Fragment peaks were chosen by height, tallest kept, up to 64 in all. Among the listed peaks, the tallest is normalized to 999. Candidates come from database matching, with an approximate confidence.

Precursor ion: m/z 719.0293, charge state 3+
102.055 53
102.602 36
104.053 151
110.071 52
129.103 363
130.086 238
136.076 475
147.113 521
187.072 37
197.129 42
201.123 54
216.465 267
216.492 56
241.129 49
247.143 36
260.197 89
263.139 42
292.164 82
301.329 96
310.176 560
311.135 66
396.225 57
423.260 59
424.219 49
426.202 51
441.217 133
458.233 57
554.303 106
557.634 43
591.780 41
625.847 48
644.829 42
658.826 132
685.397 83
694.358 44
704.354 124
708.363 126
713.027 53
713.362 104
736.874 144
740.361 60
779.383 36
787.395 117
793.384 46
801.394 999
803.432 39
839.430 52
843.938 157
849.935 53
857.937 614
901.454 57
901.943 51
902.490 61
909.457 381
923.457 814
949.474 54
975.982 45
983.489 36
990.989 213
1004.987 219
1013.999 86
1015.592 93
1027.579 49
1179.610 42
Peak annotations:
* 147.113 = y1 +K
* 310.176 = y2 +Y
* 441.217 = y3 +M
* 554.303 = y4 +L
* 740.361 = y6 +GE
* 839.430 = y7 +V
* 949.474 = y17 2+
* 458.233 = b7 2+
* 658.826 = b12 2+
* 708.363 = b13 2+ +V
* 736.874 = b14 2+ +G
* 801.394 = b15 2+ +E
* 857.937 = b16 2+ +L
* 923.457 = b17 2+ +M
* 1004.987 = b18 2+ +Y
* 129.103 = y1-H2O
* 130.086 = y1-NH3
* 292.164 = y2-H2O
* 241.129 = b2-NH3
* 713.027 = prec-H2O 3+
* 187.072 = int(GE)
* 102.055 = Imm-E
* 104.053 = Imm-M
* 136.076 = Imm-Y
* 713.362 = prec-H2O 3+ iso1
Likeliest peptide: TRMQNQRGTGSVVGELMYK (confidence 99%)
Modifications: none
Calculated mass: 2154.0674 Da
Mass error: -0.6 ppm
Backbone bonds with an ion: 9 of 18
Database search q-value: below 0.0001
From protein: Electrogenic aspartate/glutamate antiporter SLC25A12, mitochondrial (Slc25a12, Q8BH59)
Residues: 352-370
Taxon: Mus musculus
Order taken from the database: T1-R2, M3-R7, G8-V12

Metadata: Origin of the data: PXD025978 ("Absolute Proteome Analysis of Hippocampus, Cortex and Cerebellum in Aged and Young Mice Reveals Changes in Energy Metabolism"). Sample species: Mus musculus. Experimental condition: strain: C57BL/10J; extract: SDS lysate, MED FASP LysC and trypsin digest. The proteins had been digested by trypsin. The instrument in this experiment was Q Exactive HF; ions were fragmented by HCD.